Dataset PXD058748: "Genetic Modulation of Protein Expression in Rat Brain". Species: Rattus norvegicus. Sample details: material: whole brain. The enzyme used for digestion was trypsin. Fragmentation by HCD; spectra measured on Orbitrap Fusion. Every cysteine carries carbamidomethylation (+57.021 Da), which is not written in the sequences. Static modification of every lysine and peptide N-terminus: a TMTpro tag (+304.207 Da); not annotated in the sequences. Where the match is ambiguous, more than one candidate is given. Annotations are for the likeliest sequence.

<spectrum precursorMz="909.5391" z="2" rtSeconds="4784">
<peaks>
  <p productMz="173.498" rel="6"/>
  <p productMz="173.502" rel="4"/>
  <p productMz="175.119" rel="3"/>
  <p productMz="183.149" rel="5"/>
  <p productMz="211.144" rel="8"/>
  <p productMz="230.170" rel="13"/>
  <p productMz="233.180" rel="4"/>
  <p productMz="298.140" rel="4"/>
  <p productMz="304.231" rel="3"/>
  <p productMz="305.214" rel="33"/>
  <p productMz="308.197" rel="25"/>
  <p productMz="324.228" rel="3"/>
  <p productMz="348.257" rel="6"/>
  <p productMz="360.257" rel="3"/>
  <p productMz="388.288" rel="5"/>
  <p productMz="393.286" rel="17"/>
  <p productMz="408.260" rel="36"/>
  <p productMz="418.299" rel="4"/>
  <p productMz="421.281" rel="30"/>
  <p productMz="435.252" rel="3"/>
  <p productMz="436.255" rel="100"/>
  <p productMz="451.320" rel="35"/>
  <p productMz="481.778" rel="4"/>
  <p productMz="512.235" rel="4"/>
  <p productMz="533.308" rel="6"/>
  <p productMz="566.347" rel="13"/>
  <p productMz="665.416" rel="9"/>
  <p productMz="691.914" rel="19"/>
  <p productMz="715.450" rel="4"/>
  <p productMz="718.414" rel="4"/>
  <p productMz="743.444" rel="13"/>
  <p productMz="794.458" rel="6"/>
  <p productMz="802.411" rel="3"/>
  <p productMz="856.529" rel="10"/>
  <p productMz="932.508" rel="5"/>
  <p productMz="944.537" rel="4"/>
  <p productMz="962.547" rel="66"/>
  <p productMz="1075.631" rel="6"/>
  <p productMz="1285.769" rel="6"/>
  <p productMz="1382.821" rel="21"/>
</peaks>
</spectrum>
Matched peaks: internal PL-CO 183.149; internal PL 211.144; internal PAE 298.140; cleaved tag 305.214; internal PPL 308.197; internal PLI 324.228; a1 408.260; internal PPLI 421.281; b1 436.255; y1 451.320; y6++ 481.778; internal PAEVD 512.235; b2 533.308; y2 566.347; y3 665.416; y10++ 691.914; a4 715.450; b4 743.444; y4 794.458; b5 856.529; y6-H2O 944.537; y6 962.547; y7 1075.631; y9 1285.769; y10 1382.821
Top hit: MPPLIPAEVDK, very high, 99%
Monoisotopic mass: 1817.0618 Da | Bond coverage: 8 of 10 | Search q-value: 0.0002 | Neutral mass: 1817.064 Da | Order not fixed by the main ion series: P3-L4, P6-A7